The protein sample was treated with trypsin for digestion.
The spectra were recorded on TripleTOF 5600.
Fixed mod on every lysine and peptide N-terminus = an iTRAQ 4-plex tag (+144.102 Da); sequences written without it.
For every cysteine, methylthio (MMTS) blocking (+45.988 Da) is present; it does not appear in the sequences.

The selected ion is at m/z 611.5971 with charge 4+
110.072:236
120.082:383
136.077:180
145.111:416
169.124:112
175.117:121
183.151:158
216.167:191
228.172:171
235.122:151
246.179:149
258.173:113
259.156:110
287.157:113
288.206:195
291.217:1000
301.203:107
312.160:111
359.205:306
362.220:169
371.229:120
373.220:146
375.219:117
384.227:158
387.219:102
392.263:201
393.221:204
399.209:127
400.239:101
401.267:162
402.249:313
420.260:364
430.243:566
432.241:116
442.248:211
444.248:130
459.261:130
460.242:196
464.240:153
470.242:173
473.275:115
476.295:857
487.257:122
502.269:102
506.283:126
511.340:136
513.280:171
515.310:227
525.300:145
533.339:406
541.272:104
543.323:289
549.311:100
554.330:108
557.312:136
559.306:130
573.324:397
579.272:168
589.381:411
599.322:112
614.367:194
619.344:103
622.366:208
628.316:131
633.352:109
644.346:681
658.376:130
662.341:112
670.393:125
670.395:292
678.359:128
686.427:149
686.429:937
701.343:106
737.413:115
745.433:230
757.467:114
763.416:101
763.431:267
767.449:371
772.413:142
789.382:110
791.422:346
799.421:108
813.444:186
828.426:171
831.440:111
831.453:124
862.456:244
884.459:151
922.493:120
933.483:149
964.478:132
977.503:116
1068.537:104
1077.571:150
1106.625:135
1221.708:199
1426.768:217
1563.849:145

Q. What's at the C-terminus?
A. K, lysine.

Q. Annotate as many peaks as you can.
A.
291.217 → y1 +K
420.260 → y2 +E
533.339 → y3 +L
670.395 → y4 +H
767.449 → y5 +P
384.227 → y5^2
359.205 → b2 +VD
430.243 → b3 +A
543.323 → b4 +I
614.367 → b5 +A
1426.768 → b13
1563.849 → b14 +H
258.173 → y3-18^2
375.219 → y5-18^2
763.431 → y12-18^2
402.249 → a3
110.072 → immonium H
145.111 → cleaved tag

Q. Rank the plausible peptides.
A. VDAIAGQTAALRDHLPHLEK
Est. probability: 99%
Other possibilities: none

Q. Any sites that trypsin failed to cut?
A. 1 skipped, after R12.

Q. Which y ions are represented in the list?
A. y1, y2, y3, y4 and y5.

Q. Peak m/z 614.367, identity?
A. m/z 614.367 is assigned as b5, that is, the first 5 residues (VDAIA), charge 1+.

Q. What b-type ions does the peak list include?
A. b2, b3, b4, b5, b13 and b14.